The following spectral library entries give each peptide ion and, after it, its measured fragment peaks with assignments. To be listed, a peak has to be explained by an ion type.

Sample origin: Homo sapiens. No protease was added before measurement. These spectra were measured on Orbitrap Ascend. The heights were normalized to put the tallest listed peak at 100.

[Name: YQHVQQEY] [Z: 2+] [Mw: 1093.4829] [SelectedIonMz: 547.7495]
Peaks
• m/z 136.076 intensidad 100 <imm(Y)>
• m/z 182.081 intensidad 83 <y1>
• m/z 913.418 intensidad 41 <b7>
• m/z 784.368 intensidad 39 <b6>
• m/z 110.071 intensidad 32 <imm(H)>
• m/z 293.113 intensidad 30 <y2-18>
• m/z 429.188 intensidad 25 <b3>
• m/z 528.253 intensidad 20 <b4>
• m/z 656.312 intensidad 19 <b5>
• m/z 896.383 intensidad 11 <b7-17>
• m/z 649.292 intensidad 9 <y5-17>
Match probability: 99%

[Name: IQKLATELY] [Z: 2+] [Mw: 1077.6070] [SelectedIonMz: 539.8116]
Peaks
• m/z 784.456 intensidad 100 <b7>
• m/z 837.473 intensidad 71 <y7>
• m/z 182.081 intensidad 63 <y1>
• m/z 136.076 intensidad 38 <imm(Y)>
• m/z 897.542 intensidad 33 <b8>
• m/z 295.166 intensidad 28 <y2>
• m/z 965.532 intensidad 24 <y8>
• m/z 242.150 intensidad 22 <b2>
• m/z 869.546 intensidad 20 <a8>
• m/z 766.445 intensidad 18 <b7-18>
• m/z 879.532 intensidad 15 <b8-18>
• m/z 767.436 intensidad 12 <b7-17>
• m/z 554.367 intensidad 11 <b5>
• m/z 948.513 intensidad 10 <y8-17>
• m/z 225.124 intensidad 9 <b2-17>
• m/z 415.218 intensidad 9 <internal-LATE>
• m/z 483.328 intensidad 9 <b4>
• m/z 756.465 intensidad 9 <a7>
• m/z 231.098 intensidad 7 <internal-TE>
• m/z 638.390 intensidad 6 <b6-17>
• m/z 947.520 intensidad 6 <y8-18>
• m/z 449.273 intensidad 6 <b8^2>
• m/z 655.413 intensidad 5 <b6>
• m/z 383.727 intensidad 5 <b7-18^2>
• m/z 344.182 intensidad 4 <internal-TEL>
Match probability: 99%